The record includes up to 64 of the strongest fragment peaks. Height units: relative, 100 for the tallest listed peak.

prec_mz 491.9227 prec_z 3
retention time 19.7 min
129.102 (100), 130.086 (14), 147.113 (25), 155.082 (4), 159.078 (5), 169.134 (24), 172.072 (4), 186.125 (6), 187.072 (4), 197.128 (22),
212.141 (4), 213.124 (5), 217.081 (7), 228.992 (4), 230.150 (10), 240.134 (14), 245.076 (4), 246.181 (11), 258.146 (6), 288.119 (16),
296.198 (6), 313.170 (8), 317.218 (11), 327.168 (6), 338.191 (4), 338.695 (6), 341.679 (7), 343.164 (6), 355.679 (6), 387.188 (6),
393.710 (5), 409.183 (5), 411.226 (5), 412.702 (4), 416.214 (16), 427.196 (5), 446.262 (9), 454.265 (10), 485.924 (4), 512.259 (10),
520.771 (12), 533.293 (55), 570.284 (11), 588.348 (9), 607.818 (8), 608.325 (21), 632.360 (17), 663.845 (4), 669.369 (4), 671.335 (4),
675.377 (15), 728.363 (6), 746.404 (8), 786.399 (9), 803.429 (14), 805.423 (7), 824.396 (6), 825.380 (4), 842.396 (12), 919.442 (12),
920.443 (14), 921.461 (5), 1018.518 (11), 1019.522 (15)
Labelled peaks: [(129.102, "y(1)-H2O"), (533.293, "y(5)"), (147.113, "y(1)"), (632.360, "y(6)"), (416.214, "b(4)"), (288.119, "internal-SEA"), (130.086, "y(1)-NH3"), (803.429, "y(8)"), (520.771, "y(11)-H2O 2+"), (842.396, "b(9)"), (246.181, "y(2)"), (570.284, "b(6)"), (317.218, "y(3)"), (230.150, "b(2)"), (786.399, "y(8)-NH3"), (446.262, "y(4)"), (746.404, "y(7)"), (217.081, "internal-SE"), (728.363, "b(8)"), (355.679, "b(8)-H2O 2+"), (387.188, "internal-VSEA"), (327.168, "b(7)-H2O 2+"), (824.396, "b(9)-H2O"), (258.146, "y(5)-H2O 2+"), (186.125, "internal-KG"), (159.078, "internal-GT"), (213.124, "b(2)-NH3"), (427.196, "internal-PGTGN"), (172.072, "internal-GN"), (671.335, "b(7)"), (212.141, "b(2)-H2O"), (485.924, "precursor-H2O 3+"), (187.072, "internal-GE"), (155.082, "internal-PG"), (825.380, "b(9)-NH3"), (412.702, "b(9)-H2O 2+")]
Best hit: TKGEPGTGNVSEAVK
Chance of being right: 99%
Modifications: none
Elemental formula: C61H104N18O24
Precursor mass error: -0.6 ppm
Matched intensity: 63%
Backbone bonds with an ion: 11 of 14
Precursor neutral mass: 1472.746 Da

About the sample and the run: The sample: organism: Metallosphaera javensis and Candidatus Micrarchaeota ARM-1; material: whole cells; treatment: co-culture with symbiont ARM-1. Enzymatic digestion was performed using trypsin. Fragmentation: HCD; instrument: Orbitrap Exploris 480.